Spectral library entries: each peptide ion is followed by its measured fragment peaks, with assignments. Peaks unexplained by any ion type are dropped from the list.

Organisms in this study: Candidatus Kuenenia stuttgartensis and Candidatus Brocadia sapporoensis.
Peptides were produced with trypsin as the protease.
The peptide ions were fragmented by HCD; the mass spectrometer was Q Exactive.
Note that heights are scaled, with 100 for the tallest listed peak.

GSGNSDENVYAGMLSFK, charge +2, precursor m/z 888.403
[
127.0507 (17.4) = b2-18
129.1029 (55.8) = y1-18
130.0867 (21.9) = y1-17
136.0763 (35.7) = Y immonium
145.0615 (19.2) = b2
147.1132 (43.5) = y1
172.0728 (12.9) = int(GN)
184.0726 (15.8) = b3-18
201.1246 (12.8) = int(LS)
202.0830 (12.7) = b3
244.0934 (10.0) = int(EN)
259.1049 (14.7) = int(SGN)
292.1298 (13.8) = int(YAG)
294.1819 (38.3) = y2
299.1003 (9.8) = b4-17
316.1282 (13.1) = b4
343.1626 (12.1) = int(ENV)
381.2150 (73.9) = y3
385.1471 (10.7) = b5-18
494.2991 (37.7) = y4
625.3424 (11.1) = y5
682.3632 (52.2) = y6
736.3680 (12.1) = y7-17
753.3979 (58.3) = y7
916.4648 (100.0) = y8
1015.5278 (24.7) = y9
1129.5741 (20.2) = y10
1373.6575 (12.2) = y12
]
Confidence: 0.99

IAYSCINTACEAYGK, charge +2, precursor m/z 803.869
[
129.1029 (42.4) = y1-18
130.0867 (8.2) = y1-17
136.0764 (100.0) = Y immonium
147.1134 (14.1) = y1
157.1341 (33.5) = a2
185.1292 (36.2) = b2
186.1242 (6.0) = y2-18
204.1349 (15.3) = y2
207.1138 (24.8) = int(AY-28)
223.1086 (8.0) = int(YS-28)
233.0926 (8.0) = int(YS-18)
235.1078 (15.1) = int(AY)
251.1039 (6.3) = int(YS)
304.1323 (6.7) = int(SCI)
367.1988 (17.4) = y3
438.2361 (13.1) = y4
567.2817 (6.0) = y5
670.2889 (10.6) = y6
741.3267 (10.4) = y7
842.3766 (8.3) = y8
939.3896 (6.6) = y9-17
956.4152 (15.7) = y9
1069.5125 (6.3) = y10
1172.5222 (6.0) = y11
1259.5454 (8.8) = y12
]
Confidence: 0.99

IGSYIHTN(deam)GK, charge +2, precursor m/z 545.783
[
84.0818 (13.5) = K-17 immonium
86.0974 (100.0) = L/I immonium
110.0720 (49.4) = H immonium
129.1029 (16.7) = y1-18
130.0868 (7.1) = y1-17
136.0763 (12.9) = Y immonium
143.1185 (14.0) = a2
147.1133 (8.9) = y1
171.1134 (19.8) = b2
204.1351 (16.9) = y2
239.1144 (8.5) = int(HT)
240.1370 (4.2) = b3-18
251.1507 (3.2) = int(IH)
258.1465 (4.4) = b3
290.1147 (5.5) = int(GSY-18)
308.1255 (3.3) = int(GSY)
319.1620 (7.1) = y3
354.1412 (3.7) = int(HTN(deam))
402.2004 (3.1) = y4-18
420.2103 (9.1) = y4
489.2364 (3.6) = y9^2
539.2582 (7.7) = y5-18
557.2704 (13.3) = y5
670.3566 (4.6) = y6
959.4651 (3.7) = y9-18
977.4724 (7.0) = y9
]
Confidence: 0.99